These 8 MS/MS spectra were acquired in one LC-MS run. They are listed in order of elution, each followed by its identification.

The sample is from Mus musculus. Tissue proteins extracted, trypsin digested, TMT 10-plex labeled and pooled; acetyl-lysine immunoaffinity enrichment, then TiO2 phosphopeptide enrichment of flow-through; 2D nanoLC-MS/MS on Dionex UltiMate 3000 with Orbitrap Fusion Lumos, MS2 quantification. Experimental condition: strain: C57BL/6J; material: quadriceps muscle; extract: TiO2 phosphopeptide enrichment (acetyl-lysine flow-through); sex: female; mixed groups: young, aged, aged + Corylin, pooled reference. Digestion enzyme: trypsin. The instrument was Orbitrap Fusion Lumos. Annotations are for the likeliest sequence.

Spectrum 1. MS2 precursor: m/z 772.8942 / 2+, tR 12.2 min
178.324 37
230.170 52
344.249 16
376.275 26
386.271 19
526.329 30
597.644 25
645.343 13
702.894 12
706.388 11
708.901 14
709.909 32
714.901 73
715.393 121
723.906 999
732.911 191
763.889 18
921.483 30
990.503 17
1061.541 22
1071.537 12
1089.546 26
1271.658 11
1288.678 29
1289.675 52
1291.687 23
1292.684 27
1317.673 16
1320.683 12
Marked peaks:
| m/z | ion |
|---|---|
| 376.275 | y1 +K(tmt) |
| 921.483 | y7 |
| 386.271 | b1 +(tmt)-R |
| 990.503 | y8-H3PO4 |
| 1061.541 | y9-H3PO4 |
| 526.329 | b3-H3PO4 |
| 1071.537 | b9-H3PO4 |
| 723.906 | precursor-H3PO4++ |
| 763.889 | precursor-H2O++ |
| 230.170 | cleaved tag |
Candidates, best first:
  (tmt)-RAS(ph)SGGSQEK(tmt)	probable

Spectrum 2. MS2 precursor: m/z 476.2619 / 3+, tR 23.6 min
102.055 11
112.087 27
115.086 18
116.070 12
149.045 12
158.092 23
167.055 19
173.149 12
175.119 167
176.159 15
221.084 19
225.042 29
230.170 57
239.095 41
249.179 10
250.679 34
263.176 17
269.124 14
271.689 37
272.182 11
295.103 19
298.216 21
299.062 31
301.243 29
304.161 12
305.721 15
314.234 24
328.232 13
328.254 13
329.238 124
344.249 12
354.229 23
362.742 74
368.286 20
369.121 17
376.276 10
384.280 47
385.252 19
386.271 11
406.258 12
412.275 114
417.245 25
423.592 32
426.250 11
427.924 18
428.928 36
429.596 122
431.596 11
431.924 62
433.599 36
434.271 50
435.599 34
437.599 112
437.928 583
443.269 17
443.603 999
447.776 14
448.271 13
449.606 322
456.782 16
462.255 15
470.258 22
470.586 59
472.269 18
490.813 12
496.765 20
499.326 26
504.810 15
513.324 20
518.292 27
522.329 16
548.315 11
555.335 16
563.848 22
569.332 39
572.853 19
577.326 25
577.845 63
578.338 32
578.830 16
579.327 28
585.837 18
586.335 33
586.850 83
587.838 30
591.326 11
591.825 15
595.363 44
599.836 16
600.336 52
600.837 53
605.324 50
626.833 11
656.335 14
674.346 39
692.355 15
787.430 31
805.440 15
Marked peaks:
| m/z | ion |
|---|---|
| 175.119 | y1 +R |
| 304.161 | y2 +E |
| 417.245 | y3 +L |
| 518.292 | y4 +T |
| 605.324 | y5 +S |
| 386.271 | b1 +(tmt)-R |
| 271.689 | b2++ +R |
| 328.232 | b3++ +L |
| 626.833 | b8++ |
| 158.092 | y1-NH3 |
| 674.346 | y6-H3PO4 |
| 787.430 | y7-H3PO4 |
| 472.269 | y8-H3PO4++ |
| 263.176 | b2-NH3++ |
| 362.742 | b4-H3PO4++ |
| 406.258 | b5-H3PO4++ |
| 456.782 | b6-H3PO4++ |
| 496.765 | b6-H2O++ |
| 513.324 | b7-H3PO4++ |
| 577.845 | b8-H3PO4++ |
| 443.603 | precursor-H3PO4+++ |
| 470.258 | precursor-H2O+++ |
| 470.586 | precursor-NH3+++ |
| 102.055 | imm. E |
| 112.087 | imm. R-NH3 |
| 230.170 | cleaved tag |
Candidates, best first:
  (tmt)-RRLS(ph)STLER	secure

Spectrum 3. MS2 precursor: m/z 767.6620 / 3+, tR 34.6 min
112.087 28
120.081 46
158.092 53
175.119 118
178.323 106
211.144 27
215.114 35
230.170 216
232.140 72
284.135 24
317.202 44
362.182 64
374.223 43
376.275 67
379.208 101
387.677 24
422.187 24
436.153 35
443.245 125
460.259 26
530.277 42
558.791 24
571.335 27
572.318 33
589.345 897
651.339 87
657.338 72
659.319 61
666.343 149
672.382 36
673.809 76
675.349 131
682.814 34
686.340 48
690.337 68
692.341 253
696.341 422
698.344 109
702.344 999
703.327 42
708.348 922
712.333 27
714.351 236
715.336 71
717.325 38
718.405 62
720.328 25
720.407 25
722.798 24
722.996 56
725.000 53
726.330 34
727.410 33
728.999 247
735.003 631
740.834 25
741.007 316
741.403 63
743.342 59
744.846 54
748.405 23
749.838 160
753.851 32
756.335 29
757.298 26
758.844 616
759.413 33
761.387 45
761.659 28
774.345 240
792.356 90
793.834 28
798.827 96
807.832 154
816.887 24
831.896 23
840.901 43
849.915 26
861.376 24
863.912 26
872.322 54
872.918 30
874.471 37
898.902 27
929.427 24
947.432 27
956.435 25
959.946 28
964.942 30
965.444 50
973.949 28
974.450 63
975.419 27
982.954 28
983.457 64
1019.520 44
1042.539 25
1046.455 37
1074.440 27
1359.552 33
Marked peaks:
| m/z | ion |
|---|---|
| 175.119 | y1 +R |
| 232.140 | y2 +G |
| 379.208 | y3 +F |
| 589.345 | y5 +PL |
| 715.336 | y14++ |
| 317.202 | b1 +(tmt)-S |
| 374.223 | b2 +G |
| 757.298 | b5 +S(ph)SE |
| 872.322 | b6 +D |
| 722.798 | b13++ |
| 158.092 | y1-NH3 |
| 215.114 | y2-NH3 |
| 362.182 | y3-NH3 |
| 572.318 | y5-NH3 |
| 672.382 | y6-H3PO4 |
| 759.413 | y7-H3PO4 |
| 666.343 | y14-H3PO4++ |
| 831.896 | y17-H3PO4++ |
| 443.245 | b3-H3PO4 |
| 530.277 | b4-H3PO4 |
| 659.319 | b5-H3PO4 |
| 774.345 | b6-H3PO4 |
| 861.376 | b7-H3PO4 |
| 975.419 | b9-H3PO4 |
| 1046.455 | b10-H3PO4 |
| 673.809 | b13-H3PO4++ |
| 717.325 | b14-H3PO4++ |
| 807.832 | b15-H3PO4++ |
| 735.003 | precursor-H3PO4+++ |
| 761.659 | precursor-H2O+++ |
| 112.087 | imm. R-NH3 |
| 120.081 | imm. F |
| 230.170 | cleaved tag |
Candidates, best first:
  (tmt)-SGS(ph)SEDSGGASGRST(ph)PLFGR	probable
  (tmt)-SGSS(ph)EDSGGASGRST(ph)PLFGR	outside chance
Localization is not certain.

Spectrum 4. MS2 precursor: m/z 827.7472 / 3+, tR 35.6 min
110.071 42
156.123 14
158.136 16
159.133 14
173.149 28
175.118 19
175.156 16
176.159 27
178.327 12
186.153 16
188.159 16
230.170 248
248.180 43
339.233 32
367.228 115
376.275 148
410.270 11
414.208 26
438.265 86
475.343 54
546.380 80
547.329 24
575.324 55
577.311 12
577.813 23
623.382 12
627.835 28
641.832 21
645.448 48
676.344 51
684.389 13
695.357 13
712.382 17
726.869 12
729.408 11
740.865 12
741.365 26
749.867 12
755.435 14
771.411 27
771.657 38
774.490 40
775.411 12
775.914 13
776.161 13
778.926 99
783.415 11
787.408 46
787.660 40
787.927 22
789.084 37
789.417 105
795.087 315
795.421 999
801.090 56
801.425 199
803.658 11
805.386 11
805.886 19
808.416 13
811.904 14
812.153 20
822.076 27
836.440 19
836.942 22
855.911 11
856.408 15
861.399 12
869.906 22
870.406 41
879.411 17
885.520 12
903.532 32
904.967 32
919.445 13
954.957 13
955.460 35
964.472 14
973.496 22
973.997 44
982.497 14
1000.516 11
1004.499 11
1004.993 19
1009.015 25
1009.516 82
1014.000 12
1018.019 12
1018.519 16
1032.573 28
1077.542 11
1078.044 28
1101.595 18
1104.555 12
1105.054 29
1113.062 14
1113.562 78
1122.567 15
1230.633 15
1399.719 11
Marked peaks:
| m/z | ion |
|---|---|
| 376.275 | y1 +K(tmt) |
| 475.343 | y2 +V |
| 546.380 | y3 +A |
| 645.448 | y4 +V |
| 774.490 | y5 +E |
| 903.532 | y6 +E |
| 1032.573 | y7 +E |
| 367.228 | b1 +(tmt)-H |
| 438.265 | b2 +A |
| 575.324 | b3 +H |
| 712.382 | b4 +H |
| 414.208 | b5++ +D |
| 577.311 | b8++ +LGR |
| 641.832 | b9++ +E |
| 885.520 | y6-H2O |
| 1101.595 | y8-H3PO4 |
| 1230.633 | y9-H3PO4 |
| 778.926 | y12-H3PO4++ |
| 836.440 | y13-H3PO4++ |
| 904.967 | y14-H3PO4++ |
| 973.496 | y15-H3PO4++ |
| 1009.015 | y16-H3PO4++ |
| 676.344 | b10-H3PO4++ |
| 740.865 | b11-H3PO4++ |
| 805.386 | b12-H3PO4++ |
| 869.906 | b13-H3PO4++ |
| 919.445 | b14-H3PO4++ |
| 954.957 | b15-H3PO4++ |
| 1004.499 | b16-H3PO4++ |
| 339.233 | a1 |
| 410.270 | a2 |
| 547.329 | a3 |
| 684.389 | a4 |
| 795.087 | precursor-H3PO4+++ |
| 822.076 | precursor-NH3+++ |
| 110.071 | imm. H |
| 230.170 | cleaved tag |
| 805.886 | b12-H3PO4++ isotope |
| 836.942 | y13-H3PO4++ isotope |
| 870.406 | b13-H3PO4++ isotope |
| 973.997 | y15-H3PO4++ isotope |
| 1004.993 | b16-H3PO4++ isotope |
Candidates, best first:
  (tmt)-HAHHDLGRES(ph)EEEVAVK(tmt)	secure

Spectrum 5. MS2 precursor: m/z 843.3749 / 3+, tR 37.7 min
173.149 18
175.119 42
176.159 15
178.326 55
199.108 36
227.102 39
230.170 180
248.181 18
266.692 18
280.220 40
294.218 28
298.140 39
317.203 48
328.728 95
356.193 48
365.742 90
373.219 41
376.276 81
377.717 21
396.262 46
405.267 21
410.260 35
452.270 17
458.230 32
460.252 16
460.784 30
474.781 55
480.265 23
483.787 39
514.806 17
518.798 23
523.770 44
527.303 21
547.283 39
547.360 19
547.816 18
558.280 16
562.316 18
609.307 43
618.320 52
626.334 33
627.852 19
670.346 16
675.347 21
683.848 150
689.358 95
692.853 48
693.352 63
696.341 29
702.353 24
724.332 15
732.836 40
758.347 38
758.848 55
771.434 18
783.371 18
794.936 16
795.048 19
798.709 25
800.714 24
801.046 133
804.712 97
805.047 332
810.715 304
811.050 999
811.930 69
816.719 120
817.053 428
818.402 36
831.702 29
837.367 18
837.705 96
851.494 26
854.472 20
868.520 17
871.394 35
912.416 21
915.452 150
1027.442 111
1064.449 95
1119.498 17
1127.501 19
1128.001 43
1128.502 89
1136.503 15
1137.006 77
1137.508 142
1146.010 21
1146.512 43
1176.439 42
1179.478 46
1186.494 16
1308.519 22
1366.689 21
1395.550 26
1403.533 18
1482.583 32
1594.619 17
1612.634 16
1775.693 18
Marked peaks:
| m/z | ion |
|---|---|
| 175.119 | y1 +R |
| 373.219 | y3 +PT |
| 460.252 | y4 +S |
| 547.283 | y5 +S |
| 618.320 | y6 +A |
| 689.358 | y7 +A |
| 818.402 | y8 +E |
| 915.452 | y9 +P |
| 458.230 | y9++ |
| 1064.449 | y10 +C(mmts) |
| 1179.478 | y11 +D |
| 1308.519 | y12 +E |
| 1395.550 | y13 +S |
| 1482.583 | y14 +S |
| 294.218 | b1++ +(tmt)-K(tmt) |
| 377.717 | b2++ +S(ph) |
| 523.770 | b4++ +YE |
| 732.836 | b8++ |
| 356.193 | y3-NH3 |
| 328.728 | b2-H3PO4++ |
| 410.260 | b3-H3PO4++ |
| 474.781 | b4-H3PO4++ |
| 558.280 | b5-H2O++ |
| 626.334 | b7-H3PO4++ |
| 1366.689 | b8-H3PO4 |
| 683.848 | b8-H3PO4++ |
| 758.347 | b9-H3PO4++ |
| 871.394 | b11-H3PO4++ |
| 810.715 | precursor-H3PO4+++ |
| 837.367 | precursor-H2O+++ |
| 837.705 | precursor-NH3+++ |
| 298.140 | PEA internal |
| 230.170 | cleaved tag |
| 758.848 | b9-H3PO4++ isotope |
Candidates, best first:
  (tmt)-K(tmt)S(ph)YESSEDC(mmts)PEAASSPTR	secure

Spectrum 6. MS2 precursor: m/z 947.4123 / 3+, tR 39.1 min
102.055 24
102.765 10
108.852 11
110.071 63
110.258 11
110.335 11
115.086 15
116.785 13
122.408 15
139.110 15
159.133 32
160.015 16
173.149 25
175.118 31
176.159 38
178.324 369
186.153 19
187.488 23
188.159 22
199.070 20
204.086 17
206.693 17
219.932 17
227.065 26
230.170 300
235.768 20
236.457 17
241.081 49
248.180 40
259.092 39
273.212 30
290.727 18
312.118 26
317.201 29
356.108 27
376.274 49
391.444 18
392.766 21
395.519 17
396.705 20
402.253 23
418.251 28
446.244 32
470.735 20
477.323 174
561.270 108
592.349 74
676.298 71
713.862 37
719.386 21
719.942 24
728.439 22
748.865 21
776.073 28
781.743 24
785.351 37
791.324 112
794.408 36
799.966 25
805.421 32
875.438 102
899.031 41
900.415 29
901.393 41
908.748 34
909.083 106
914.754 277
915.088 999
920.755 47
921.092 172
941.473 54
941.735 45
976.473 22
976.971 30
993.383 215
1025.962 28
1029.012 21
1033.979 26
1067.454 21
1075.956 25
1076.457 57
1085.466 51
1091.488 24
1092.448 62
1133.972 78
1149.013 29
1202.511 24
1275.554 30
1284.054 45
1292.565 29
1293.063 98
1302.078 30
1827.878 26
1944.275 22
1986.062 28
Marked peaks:
| m/z | ion |
|---|---|
| 376.274 | y1 +K(tmt) |
| 477.323 | y2 +T |
| 592.349 | y3 +D |
| 794.408 | y5 +SD |
| 941.473 | y6 +F |
| 317.201 | b1 +(tmt)-S |
| 446.244 | b2 +E |
| 561.270 | b3 +D |
| 676.298 | b4 +D |
| 791.324 | b5 +D |
| 993.383 | b7 +SD |
| 1092.448 | b8 +V |
| 785.351 | b12++ |
| 713.862 | y10-H3PO4++ |
| 875.438 | y13-H3PO4++ |
| 976.473 | y15-H3PO4++ |
| 1033.979 | y16-H3PO4++ |
| 1091.488 | y17-H3PO4++ |
| 1149.013 | y18-H3PO4++ |
| 901.393 | b14-H3PO4++ |
| 1075.956 | b17-H3PO4++ |
| 418.251 | a2 |
| 914.754 | precursor-H3PO4+++ |
| 941.735 | precursor-NH3+++ |
| 102.055 | imm. E |
| 110.071 | imm. H |
| 230.170 | cleaved tag |
| 976.971 | y15-H3PO4++ isotope |
| 1076.457 | b17-H3PO4++ isotope |
Candidates, best first:
  (tmt)-SEDDDSDVHSPRYS(ph)FSDDTK(tmt)	secure

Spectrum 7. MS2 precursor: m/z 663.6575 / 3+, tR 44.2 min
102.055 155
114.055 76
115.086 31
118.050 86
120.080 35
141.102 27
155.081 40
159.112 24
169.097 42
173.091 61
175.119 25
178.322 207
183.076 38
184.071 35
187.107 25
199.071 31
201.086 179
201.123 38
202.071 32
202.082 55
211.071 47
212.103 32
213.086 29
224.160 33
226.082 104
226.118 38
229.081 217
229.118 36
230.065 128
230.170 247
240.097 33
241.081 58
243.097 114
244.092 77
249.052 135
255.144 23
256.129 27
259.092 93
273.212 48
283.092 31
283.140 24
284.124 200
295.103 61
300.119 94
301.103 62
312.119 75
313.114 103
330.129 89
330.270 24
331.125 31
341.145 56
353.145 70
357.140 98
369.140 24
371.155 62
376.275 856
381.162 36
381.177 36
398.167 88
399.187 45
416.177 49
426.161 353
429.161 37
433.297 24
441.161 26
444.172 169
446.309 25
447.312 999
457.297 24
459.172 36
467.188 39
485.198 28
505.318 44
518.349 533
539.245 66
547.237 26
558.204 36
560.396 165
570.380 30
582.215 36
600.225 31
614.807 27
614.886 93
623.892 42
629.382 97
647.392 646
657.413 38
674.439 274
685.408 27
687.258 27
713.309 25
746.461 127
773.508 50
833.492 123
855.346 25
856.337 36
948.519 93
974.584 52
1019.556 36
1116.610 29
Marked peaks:
| m/z | ion |
|---|---|
| 376.275 | y1 +K(tmt) |
| 447.312 | y2 +A |
| 224.160 | y2++ |
| 518.349 | y3 +A |
| 647.392 | y4 +E |
| 746.461 | y5 +V |
| 833.492 | y6 +S |
| 948.519 | y7 +D |
| 1019.556 | y8 +A |
| 1116.610 | y9 +P |
| 114.055 | b1 +(ac)-A |
| 243.097 | b2 +E |
| 357.140 | b3 +N |
| 444.172 | b4 +S |
| 629.382 | y4-H2O |
| 426.161 | b4-H2O |
| 539.245 | b5-H2O |
| 855.346 | b9-H2O |
| 856.337 | b9-NH3 |
| 416.177 | a4 |
| 141.102 | PA-CO internal |
| 155.081 | GP internal |
| 159.112 | SV-CO internal |
| 169.097 | PA internal |
| 173.091 | EA-CO internal |
| 183.076 | EA-H2O internal |
| 184.071 | NS-H2O internal |
| 187.107 | SV internal |
| 201.086 | EA internal |
| 201.123 | SL internal |
| 202.082 | NS internal |
| 212.103 | GGP internal |
| 226.082 | EN-H2O internal |
| 226.118 | GPA internal |
| 229.118 | VE internal |
| 244.092 | EN internal |
| 283.140 | GGPA internal |
| 284.124 | PAD internal |
| 313.114 | ENS-H2O internal |
| 331.125 | ENS internal |
| 341.145 | GPAD internal |
| 371.155 | PADS internal |
| 102.055 | imm. E |
| 230.170 | cleaved tag |
Candidates, best first:
  (ac)-AENSLSDGGPADSVEAAK(tmt)	secure

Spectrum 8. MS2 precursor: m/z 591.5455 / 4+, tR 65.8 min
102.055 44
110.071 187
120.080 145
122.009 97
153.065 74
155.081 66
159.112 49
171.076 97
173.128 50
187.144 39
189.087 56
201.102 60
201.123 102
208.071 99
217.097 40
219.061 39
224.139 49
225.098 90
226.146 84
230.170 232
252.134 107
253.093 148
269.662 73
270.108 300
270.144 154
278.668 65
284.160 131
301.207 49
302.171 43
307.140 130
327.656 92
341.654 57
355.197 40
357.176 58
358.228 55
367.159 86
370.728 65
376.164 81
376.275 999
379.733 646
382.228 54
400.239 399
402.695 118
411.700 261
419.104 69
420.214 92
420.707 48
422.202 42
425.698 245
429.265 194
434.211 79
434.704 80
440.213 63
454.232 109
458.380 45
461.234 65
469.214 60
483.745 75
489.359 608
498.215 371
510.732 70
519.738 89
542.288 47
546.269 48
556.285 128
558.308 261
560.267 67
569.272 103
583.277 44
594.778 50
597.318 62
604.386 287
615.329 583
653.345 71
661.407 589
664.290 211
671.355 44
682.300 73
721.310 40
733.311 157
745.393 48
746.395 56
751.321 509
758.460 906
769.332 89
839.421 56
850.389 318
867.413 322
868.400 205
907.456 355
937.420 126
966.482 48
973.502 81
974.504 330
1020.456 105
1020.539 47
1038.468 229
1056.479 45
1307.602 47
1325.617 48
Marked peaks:
| m/z | ion |
|---|---|
| 376.275 | y1 +K(tmt) |
| 489.359 | y2 +L |
| 604.386 | y3 +D |
| 661.407 | y4 +G |
| 758.460 | y5 +P |
| 379.733 | y5++ |
| 907.456 | y6 +C(mmts) |
| 454.232 | y6++ |
| 1020.539 | y7 +I |
| 498.215 | b2 +(tmt)-ST(ph) |
| 682.300 | b4 +PS |
| 769.332 | b5 +S |
| 868.400 | b6 +V |
| 1056.479 | b8 +ST |
| 370.728 | y5-H2O++ |
| 400.239 | b2-H3PO4 |
| 664.290 | b4-H2O |
| 671.355 | b5-H3PO4 |
| 751.321 | b5-H2O |
| 850.389 | b6-H2O |
| 937.420 | b7-H2O |
| 1038.468 | b8-H2O |
| 1325.617 | b11-H2O |
| 155.081 | PG internal |
| 171.076 | ST-H2O internal |
| 173.128 | TV-CO internal |
| 189.087 | ST internal |
| 201.123 | TV internal |
| 270.108 | PGD internal |
| 284.160 | STI-H2O internal |
| 302.171 | STI internal |
| 419.104 | C(mmts)PGD internal |
| 230.170 | cleaved tag |
Candidates, best first:
  (tmt)-ST(ph)PSSVSTVSTIC(mmts)PGDLK(tmt)	probable
  (tmt)-S(ph)TPSSVSTVSTIC(mmts)PGDLK(tmt)	outside chance
Localization is not certain.